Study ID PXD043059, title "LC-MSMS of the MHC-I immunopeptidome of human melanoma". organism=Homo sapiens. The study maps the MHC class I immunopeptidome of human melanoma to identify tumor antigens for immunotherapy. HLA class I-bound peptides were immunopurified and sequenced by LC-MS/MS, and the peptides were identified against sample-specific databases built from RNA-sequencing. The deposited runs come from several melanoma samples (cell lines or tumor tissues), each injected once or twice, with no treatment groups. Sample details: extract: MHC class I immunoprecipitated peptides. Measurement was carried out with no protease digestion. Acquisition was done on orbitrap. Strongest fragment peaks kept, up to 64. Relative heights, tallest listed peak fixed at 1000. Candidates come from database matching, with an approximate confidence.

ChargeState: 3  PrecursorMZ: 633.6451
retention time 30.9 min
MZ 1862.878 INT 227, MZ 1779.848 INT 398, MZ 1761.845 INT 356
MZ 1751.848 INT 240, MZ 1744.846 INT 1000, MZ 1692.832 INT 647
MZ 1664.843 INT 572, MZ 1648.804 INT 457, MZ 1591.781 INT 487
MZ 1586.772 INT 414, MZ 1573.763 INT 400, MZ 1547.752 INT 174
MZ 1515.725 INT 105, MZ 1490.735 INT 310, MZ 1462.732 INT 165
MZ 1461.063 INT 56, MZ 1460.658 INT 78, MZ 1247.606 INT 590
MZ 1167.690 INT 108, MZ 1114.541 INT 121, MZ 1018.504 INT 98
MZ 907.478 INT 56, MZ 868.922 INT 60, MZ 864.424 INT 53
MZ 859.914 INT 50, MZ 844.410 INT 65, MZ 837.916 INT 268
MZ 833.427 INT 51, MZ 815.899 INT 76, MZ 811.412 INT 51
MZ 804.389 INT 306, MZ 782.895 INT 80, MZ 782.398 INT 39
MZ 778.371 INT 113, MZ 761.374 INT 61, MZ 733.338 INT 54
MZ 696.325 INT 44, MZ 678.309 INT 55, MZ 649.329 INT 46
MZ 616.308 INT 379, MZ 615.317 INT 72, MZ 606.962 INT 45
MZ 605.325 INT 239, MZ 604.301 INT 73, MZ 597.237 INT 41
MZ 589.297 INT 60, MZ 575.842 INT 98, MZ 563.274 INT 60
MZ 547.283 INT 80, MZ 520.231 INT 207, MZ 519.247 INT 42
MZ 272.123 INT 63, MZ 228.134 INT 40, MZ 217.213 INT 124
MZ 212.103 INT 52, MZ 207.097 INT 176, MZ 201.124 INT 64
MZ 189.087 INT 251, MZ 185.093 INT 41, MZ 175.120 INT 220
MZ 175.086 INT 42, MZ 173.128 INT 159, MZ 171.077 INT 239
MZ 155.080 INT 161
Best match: GPGTASRPSSSRSYVTTST
Chance of being right: 99%
Elemental formula: C77H127N25O31
Calculated monoisotopic mass: 1897.9130 Da
Bonds covered: 10 of 18
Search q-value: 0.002
Species: Homo sapiens
Assignments: 207.097 = y2, 1515.725 = y14, 1586.772 = y15, 844.410 = y16++, 1744.846 = y17, 155.080 = b2, 212.103 = b3, 811.412 = b9, 696.325 = b14++, 1490.735 = b15, 1591.781 = b16, 1692.832 = b17, 1779.848 = b18, 189.087 = y2-H2O, 864.424 = y17-NH3++, 1573.763 = b16-H2O, 837.916 = b17-H2O++, 1761.845 = b18-H2O, 1462.732 = a15, 1664.843 = a17, 173.128 = internal-VT-CO, 185.093 = internal-PS, 201.124 = internal-VT, 272.123 = internal-PSS